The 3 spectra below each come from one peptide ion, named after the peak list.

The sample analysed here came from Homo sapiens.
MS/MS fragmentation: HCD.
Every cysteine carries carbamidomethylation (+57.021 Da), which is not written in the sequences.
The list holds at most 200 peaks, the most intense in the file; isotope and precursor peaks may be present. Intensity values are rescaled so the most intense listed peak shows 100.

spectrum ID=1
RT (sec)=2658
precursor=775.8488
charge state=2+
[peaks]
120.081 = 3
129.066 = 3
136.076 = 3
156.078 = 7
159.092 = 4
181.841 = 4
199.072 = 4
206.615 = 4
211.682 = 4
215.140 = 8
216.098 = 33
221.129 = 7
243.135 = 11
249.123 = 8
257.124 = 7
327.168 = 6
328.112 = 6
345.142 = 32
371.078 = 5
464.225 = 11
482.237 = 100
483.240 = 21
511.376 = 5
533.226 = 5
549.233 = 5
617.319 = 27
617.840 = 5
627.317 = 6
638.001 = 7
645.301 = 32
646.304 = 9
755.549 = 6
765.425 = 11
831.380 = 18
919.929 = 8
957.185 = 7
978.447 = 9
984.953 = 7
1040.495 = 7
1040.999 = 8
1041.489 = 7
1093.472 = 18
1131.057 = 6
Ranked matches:
1) TNELDFWYPGATH, very strong
Peak identities:
- imm(F), 120.081
- internal GA, 129.066
- imm(Y), 136.076
- y1, 156.078
- imm(W), 159.092
- b2-NH3, 199.072
- internal EL-CO, 215.140
- b2, 216.098
- internal EL, 243.135
- y2, 257.124
- internal PGAT, 327.168
- b3-NH3, 328.112
- b3, 345.142
- y5-H2O, 464.225
- y5, 482.237
- y5 isotope, 483.240
- y6, 645.301
- y6 isotope, 646.304
- y7, 831.380
- y8, 978.447
- y9, 1093.472

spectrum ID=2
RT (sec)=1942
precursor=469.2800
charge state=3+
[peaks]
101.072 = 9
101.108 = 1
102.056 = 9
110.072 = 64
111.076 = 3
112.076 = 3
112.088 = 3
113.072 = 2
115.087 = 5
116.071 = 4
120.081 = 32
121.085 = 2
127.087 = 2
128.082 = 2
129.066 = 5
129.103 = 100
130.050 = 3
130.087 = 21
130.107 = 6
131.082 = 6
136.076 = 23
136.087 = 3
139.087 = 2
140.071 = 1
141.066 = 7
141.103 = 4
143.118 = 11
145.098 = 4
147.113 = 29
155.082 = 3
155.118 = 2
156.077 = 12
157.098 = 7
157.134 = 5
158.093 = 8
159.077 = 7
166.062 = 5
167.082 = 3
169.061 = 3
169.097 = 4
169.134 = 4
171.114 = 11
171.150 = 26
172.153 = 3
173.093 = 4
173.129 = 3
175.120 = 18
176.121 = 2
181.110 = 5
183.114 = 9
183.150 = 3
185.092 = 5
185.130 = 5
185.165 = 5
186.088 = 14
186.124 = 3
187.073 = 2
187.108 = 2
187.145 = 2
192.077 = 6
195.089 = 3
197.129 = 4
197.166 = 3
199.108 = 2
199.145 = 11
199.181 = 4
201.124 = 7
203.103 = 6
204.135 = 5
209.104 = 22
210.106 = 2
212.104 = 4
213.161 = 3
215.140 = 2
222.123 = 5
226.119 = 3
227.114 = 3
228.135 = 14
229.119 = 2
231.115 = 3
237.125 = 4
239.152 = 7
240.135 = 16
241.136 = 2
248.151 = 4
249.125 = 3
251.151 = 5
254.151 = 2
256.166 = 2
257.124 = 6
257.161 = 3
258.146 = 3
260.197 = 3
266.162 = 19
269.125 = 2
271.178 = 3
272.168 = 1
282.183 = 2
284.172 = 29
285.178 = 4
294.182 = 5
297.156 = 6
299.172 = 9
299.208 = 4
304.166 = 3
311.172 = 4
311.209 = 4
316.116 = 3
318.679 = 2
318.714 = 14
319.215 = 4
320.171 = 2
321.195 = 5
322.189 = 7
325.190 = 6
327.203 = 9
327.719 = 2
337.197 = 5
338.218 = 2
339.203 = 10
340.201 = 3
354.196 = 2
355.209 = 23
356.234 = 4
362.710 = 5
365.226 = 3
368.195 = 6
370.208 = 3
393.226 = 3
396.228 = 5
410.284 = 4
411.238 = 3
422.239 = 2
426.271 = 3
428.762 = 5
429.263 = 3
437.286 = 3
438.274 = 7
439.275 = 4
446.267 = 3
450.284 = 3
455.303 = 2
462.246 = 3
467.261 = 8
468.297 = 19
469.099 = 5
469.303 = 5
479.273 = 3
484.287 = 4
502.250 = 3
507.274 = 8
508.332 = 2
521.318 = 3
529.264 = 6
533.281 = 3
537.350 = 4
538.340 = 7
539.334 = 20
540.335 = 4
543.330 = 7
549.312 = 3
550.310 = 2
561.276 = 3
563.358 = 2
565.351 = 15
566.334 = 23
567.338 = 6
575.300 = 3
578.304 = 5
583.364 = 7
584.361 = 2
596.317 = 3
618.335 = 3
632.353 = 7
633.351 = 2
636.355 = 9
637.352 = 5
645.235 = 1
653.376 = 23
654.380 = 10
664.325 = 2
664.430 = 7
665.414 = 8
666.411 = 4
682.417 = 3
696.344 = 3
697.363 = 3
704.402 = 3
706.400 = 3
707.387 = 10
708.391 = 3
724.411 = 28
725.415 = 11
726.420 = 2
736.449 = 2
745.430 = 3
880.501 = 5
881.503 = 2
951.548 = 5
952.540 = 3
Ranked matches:
1) QKVVAGVANALAHK, very strong
Peak identities:
- a1, 101.072
- imm(K), 101.108
- imm(H), 110.072
- imm(H) isotope, 111.076
- b2-H2O++, 120.081
- y1-H2O, 129.103
- y1-NH3, 130.087
- y1-H2O isotope, 130.107
- y1, 147.113
- internal VAG, 228.135
- b2-H2O, 239.152
- b2-NH3, 240.135
- b2-NH3 isotope, 241.136
- internal ALA, 256.166
- internal ANA, 257.124
- b2, 257.161
- y2-H2O, 266.162
- y2, 284.172
- y2 isotope, 285.178
- internal NAL, 299.172
- y6-NH3++, 318.679
- internal LAH, 322.189
- internal VVAG, 327.203
- y3-H2O, 337.197
- b3-H2O, 338.218
- b3-NH3, 339.203
- y7-NH3++, 354.196
- y3, 355.209
- b3, 356.234
- y7++, 362.710
- internal ANAL, 370.208
- internal ALAH, 393.226
- b4-H2O, 437.286
- b4-NH3, 438.274
- b4-NH3 isotope, 439.275
- y4-H2O, 450.284
- b4, 455.303
- b5-H2O, 508.332
- y5, 539.334
- y5 isotope, 540.335
- b6-H2O, 565.351
- b6-NH3, 566.334
- b6-NH3 isotope, 567.338
- b6, 583.364
- b6 isotope, 584.361
- y6-NH3, 636.355
- y6, 653.376
- y6 isotope, 654.380
- b7, 682.417
- y7-NH3, 707.387
- y7-NH3 isotope, 708.391
- y7, 724.411
- y7 isotope, 725.415
- y7 2nd isotope, 726.420
- y9, 880.501
- y9 isotope, 881.503
- y10, 951.548

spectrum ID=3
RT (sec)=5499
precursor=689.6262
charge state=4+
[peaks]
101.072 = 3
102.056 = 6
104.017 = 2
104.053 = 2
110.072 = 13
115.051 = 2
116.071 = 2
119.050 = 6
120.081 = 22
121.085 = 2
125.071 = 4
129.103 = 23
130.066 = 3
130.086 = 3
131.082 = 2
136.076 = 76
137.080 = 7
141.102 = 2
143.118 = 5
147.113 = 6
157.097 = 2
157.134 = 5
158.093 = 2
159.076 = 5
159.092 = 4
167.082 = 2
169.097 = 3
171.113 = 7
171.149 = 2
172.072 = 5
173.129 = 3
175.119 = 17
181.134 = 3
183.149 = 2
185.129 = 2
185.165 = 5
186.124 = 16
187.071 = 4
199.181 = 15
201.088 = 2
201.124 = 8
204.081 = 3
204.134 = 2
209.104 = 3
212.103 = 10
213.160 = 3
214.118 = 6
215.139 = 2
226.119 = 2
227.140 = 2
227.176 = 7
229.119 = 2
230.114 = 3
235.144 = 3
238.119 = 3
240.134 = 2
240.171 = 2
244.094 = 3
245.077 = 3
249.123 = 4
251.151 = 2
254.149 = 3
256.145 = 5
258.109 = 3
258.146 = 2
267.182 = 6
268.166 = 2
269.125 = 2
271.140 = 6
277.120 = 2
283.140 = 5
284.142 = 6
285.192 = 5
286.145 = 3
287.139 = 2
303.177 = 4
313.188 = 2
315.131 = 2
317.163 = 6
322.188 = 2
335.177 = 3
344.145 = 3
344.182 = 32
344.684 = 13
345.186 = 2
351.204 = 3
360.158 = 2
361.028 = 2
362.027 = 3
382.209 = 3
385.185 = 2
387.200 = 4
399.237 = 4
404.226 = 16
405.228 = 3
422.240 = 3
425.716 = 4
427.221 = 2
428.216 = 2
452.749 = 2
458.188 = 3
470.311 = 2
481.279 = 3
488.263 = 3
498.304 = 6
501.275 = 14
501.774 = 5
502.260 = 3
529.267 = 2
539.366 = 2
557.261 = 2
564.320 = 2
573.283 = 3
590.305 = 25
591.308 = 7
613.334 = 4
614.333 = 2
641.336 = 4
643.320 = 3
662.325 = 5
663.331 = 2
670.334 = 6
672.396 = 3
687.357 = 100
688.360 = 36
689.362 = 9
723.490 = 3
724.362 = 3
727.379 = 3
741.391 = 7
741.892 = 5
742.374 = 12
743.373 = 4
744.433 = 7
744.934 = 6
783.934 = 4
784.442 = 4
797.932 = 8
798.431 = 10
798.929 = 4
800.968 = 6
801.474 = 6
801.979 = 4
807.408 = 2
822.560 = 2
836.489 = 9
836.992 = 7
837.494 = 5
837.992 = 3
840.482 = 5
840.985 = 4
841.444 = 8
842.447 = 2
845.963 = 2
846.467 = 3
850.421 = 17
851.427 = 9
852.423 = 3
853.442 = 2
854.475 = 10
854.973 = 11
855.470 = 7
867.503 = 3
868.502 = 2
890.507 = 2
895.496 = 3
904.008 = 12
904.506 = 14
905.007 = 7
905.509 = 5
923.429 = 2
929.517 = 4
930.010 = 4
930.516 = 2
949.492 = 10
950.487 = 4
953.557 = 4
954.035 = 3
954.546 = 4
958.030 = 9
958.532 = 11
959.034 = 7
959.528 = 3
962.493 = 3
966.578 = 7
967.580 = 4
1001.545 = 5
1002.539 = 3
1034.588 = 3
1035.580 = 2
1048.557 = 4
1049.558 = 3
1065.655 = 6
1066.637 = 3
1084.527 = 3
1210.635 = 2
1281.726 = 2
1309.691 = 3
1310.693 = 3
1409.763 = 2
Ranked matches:
1) GKVNVDEVGGEALGRLLVVYPWTQR, very strong
Peak identities:
- imm(Q), 101.072
- imm(E), 102.056
- internal GG, 115.051
- internal VG-CO, 129.103
- imm(Y), 136.076
- imm(Y) isotope, 137.080
- internal LG-CO, 143.118
- internal VG, 157.097
- internal AL-CO, 157.134
- y1-NH3, 158.093
- internal GE-CO, 159.076
- imm(W), 159.092
- b2-NH3, 169.097
- internal LG, 171.113
- y1, 175.119
- internal AL, 185.129
- internal LV-CO, 185.165
- b2, 186.124
- internal GE, 187.071
- internal LL-CO, 199.181
- internal EA, 201.088
- internal EV-CO, 201.124
- internal TQ-H2O, 212.103
- internal LV, 213.160
- internal VN, 214.118
- internal LL, 227.176
- internal EV, 229.119
- internal TQ, 230.114
- internal GGE, 244.094
- internal DE, 245.077
- internal PW-CO, 256.145
- internal GEA, 258.109
- b3-H2O, 267.182
- b3-NH3, 268.166
- internal PW, 284.142
- b3, 285.192
- y4-NH3++, 287.139
- y2, 303.177
- internal VNV, 313.188
- internal GGEA, 315.131
- y5-H2O++, 335.177
- internal VDE, 344.145
- y5++, 344.182
- y5++ isotope, 344.684
- y5++ 2nd isotope, 345.186
- b4-NH3, 382.209
- internal PWT, 385.185
- y3-NH3, 387.200
- b4, 399.237
- y3, 404.226
- y3 isotope, 405.228
- y6++, 425.716
- internal VNVD, 428.216
- internal NVDE, 458.188
- a5, 470.311
- b5-NH3, 481.279
- b5, 498.304
- y4-NH3, 573.283
- y4, 590.305
- y4 isotope, 591.308
- b6, 613.334
- b6 isotope, 614.333
- y5-NH3, 670.334
- y5, 687.357
- y5 isotope, 688.360
- y5 2nd isotope, 689.362
- b7-H2O, 724.362
- b15++, 741.391
- b15++ isotope, 741.892
- b7, 742.374
- b7 isotope, 743.373
- y12++, 744.433
- y12++ isotope, 744.934
- b16++, 797.932
- b16++ isotope, 798.431
- b16++ 2nd isotope, 798.929
- y13++, 800.968
- y13++ isotope, 801.474
- y13++ 2nd isotope, 801.979
- y14++, 836.489
- y14++ isotope, 836.992
- y14++ 2nd isotope, 837.494
- y14++ 3rd isotope, 837.992
- b8, 841.444
- b8 isotope, 842.447
- b17-NH3++, 845.963
- b17-NH3++ isotope, 846.467
- y6, 850.421
- y6 isotope, 851.427
- y6 2nd isotope, 852.423
- b17++, 854.475
- b17++ isotope, 854.973
- b17++ 2nd isotope, 855.470
- b18-NH3++, 895.496
- b18++, 904.008
- b18++ isotope, 904.506
- b18++ 2nd isotope, 905.007
- b18++ 3rd isotope, 905.509
- y16++, 929.517
- y7, 949.492
- y17++, 958.030
- y17++ isotope, 958.532
- y17++ 2nd isotope, 959.034
- y17++ 3rd isotope, 959.528
- y8, 1048.557
- y8 isotope, 1049.558
- b11, 1084.527